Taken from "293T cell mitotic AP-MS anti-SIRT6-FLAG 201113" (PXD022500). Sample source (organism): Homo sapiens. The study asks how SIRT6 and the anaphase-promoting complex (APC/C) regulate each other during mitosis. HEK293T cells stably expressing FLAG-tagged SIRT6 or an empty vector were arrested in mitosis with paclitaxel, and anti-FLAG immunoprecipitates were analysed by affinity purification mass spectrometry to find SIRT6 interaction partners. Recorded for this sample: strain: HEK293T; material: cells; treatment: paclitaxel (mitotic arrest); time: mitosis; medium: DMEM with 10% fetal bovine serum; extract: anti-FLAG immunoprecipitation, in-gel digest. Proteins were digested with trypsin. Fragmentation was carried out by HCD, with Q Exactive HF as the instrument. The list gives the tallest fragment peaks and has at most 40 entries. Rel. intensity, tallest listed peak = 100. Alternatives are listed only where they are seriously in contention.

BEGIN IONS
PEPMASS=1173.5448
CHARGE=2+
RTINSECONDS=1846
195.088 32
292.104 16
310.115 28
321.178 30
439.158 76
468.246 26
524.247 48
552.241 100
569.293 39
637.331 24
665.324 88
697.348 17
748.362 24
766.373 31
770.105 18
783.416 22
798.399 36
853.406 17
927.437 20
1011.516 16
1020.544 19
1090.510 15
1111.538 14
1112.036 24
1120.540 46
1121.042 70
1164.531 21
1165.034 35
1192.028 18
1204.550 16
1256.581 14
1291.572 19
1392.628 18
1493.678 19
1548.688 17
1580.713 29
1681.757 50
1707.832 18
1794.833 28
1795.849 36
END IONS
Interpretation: HGDEIITSTTSNYETQTFSSK
Confidence: 0.99
Alternative assignments: none
PTMs: none
Chemical formula: C99H152N26O40
Calculated monoisotopic mass: 2345.0659 Da
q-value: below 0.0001
Protein: Pre-mRNA-processing-splicing factor 8 (PRPF8, Q6P2Q9)
Observed mass: 2345.075 Da
Marked peaks: b5 (552.241) | b6 (665.324) | b4 (439.158) | y15 (1681.757) | a5 (524.247) | y5 (569.293) | y16+i (1795.849) | y7 (798.399) | precursor-NH3^2 (1165.034) | b2 (195.088) | b7 (766.373) | y3 (321.178) | y14 (1580.713) | b3 (310.115) | y16 (1794.833) | y4 (468.246) | b7-H2O (748.362) | a6 (637.331) | precursor-H2O^2 (1164.531) | y8 (927.437) | y13 (1493.678) | y11 (1291.572) | y12 (1392.628) | b14 (1548.688) | y6 (697.348) | b8 (853.406) | y10 (1204.550) | b3-H2O (292.104) | y9 (1090.510) | b12 (1256.581)